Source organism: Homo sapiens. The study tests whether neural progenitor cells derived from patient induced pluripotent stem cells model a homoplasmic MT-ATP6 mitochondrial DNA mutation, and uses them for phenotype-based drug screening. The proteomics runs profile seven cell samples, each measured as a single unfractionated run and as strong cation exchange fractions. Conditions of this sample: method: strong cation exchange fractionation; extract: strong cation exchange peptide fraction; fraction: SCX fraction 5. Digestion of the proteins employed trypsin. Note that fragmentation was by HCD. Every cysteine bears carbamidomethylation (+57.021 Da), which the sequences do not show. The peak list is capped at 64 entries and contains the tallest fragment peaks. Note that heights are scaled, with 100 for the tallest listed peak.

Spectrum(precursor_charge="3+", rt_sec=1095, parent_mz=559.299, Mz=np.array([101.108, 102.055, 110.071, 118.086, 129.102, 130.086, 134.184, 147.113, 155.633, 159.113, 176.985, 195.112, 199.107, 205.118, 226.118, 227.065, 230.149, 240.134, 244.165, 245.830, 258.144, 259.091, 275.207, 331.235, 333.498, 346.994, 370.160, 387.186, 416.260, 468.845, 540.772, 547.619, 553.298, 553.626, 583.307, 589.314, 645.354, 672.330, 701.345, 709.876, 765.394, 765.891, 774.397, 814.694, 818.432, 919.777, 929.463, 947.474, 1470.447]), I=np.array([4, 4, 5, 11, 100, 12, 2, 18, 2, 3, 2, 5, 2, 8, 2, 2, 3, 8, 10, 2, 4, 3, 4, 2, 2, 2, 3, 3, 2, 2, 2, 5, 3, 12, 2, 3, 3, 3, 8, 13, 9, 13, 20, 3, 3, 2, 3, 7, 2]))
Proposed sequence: KEEITKEEEREKK
Match probability: 0.99
PTMs: none; Molecular formula: C70H122N20O27; Calculated monoisotopic mass: 1674.8788 Da; Bond coverage: 7 of 12; Organism: Homo sapiens
Labelled peaks: 129.102 [y1-H2O]; 774.397 [y12²⁺]; 147.113 [y1]; 709.876 [y11²⁺]; 765.891 [y12-NH3²⁺]; 130.086 [y1-NH3]; 553.626 [parent-NH3³⁺]; 765.394 [b12²⁺]; 240.134 [b2-H2O]; 701.345 [b11²⁺]; 947.474 [y7]; 275.207 [y2]; 102.055 [immonium E]; 258.144 [b2]; 101.108 [a1]; 259.091 [int. EE]; 230.149 [a2]; 387.186 [b3]; 553.298 [parent-H2O³⁺]; 370.160 [b3-NH3]; 929.463 [y7-H2O]; 818.432 [y6]; 645.354 [y10²⁺]; 583.307 [b5-H2O]